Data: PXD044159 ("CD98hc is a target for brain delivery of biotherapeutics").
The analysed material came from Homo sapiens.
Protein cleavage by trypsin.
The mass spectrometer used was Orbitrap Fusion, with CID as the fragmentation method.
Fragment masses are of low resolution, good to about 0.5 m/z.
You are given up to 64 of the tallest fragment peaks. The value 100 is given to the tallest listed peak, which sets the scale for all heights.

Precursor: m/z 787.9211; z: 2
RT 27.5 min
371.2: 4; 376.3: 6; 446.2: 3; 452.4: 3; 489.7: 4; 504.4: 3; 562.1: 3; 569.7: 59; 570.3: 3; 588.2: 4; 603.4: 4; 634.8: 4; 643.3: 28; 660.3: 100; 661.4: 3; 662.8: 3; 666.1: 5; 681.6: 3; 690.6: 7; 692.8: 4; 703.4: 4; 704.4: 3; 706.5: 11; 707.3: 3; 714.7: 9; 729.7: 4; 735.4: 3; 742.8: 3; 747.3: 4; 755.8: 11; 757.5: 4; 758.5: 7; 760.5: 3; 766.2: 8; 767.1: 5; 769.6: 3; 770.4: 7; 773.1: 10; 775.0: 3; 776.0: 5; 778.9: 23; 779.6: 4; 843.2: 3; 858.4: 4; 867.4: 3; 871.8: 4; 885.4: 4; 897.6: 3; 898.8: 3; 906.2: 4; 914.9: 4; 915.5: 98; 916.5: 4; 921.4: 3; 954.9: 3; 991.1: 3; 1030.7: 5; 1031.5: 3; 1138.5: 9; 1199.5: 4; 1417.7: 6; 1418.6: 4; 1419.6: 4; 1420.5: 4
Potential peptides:
  SSDRVDGPASNLK(+229.16) (firm)
Monoisotopic mass: 1573.8263 Da
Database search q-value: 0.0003
Protein match: Collagen alpha-3(VI) chain (COL6A3, P12111)
Protein positions: 952-964
Species: Homo sapiens
Assigned peaks:
371.2: 4 <?>; 376.3: 6 <y1>; 446.2: 3 <b4>; 452.4: 3 <?>; 489.7: 4 <?>; 504.4: 3 <?>; 562.1: 3 <?>; 569.7: 59 <?>; 570.3: 3 <?>; 588.2: 4 <?>; 603.4: 4 <y3>; 634.8: 4 <?>; 643.3: 28 <b6-NH3 or y10^2>; 660.3: 100 <b6>; 661.4: 3 <b6 M+1>; 662.8: 3 <?>; 666.1: 5 <?>; 681.6: 3 <?>; 690.6: 7 <y4>; 692.8: 4 <?>; 703.4: 4 <?>; 704.4: 3 <?>; 706.5: 11 <?>; 707.3: 3 <?>; 714.7: 9 <?>; 729.7: 4 <?>; 735.4: 3 <?>; 742.8: 3 <?>; 747.3: 4 <?>; 755.8: 11 <?>; 757.5: 4 <?>; 758.5: 7 <?>; 760.5: 3 <?>; 766.2: 8 <?>; 767.1: 5 <?>; 769.6: 3 <?>; 770.4: 7 <?>; 773.1: 10 <?>; 775.0: 3 <?>; 776.0: 5 <?>; 778.9: 23 <precursor-H2O^2>; 779.6: 4 <?>; 843.2: 3 <?>; 858.4: 4 <y6>; 867.4: 3 <b9-H2O>; 871.8: 4 <?>; 885.4: 4 <b9>; 897.6: 3 <y7-H2O>; 898.8: 3 <?>; 906.2: 4 <?>; 914.9: 4 <?>; 915.5: 98 <y7>; 916.5: 4 <y7 M+1>; 921.4: 3 <?>; 954.9: 3 <?>; 991.1: 3 <?>; 1030.7: 5 <y8>; 1031.5: 3 <?>; 1138.5: 9 <?>; 1199.5: 4 <b12>; 1417.7: 6 <?>; 1418.6: 4 <?>; 1419.6: 4 <?>; 1420.5: 4 <?>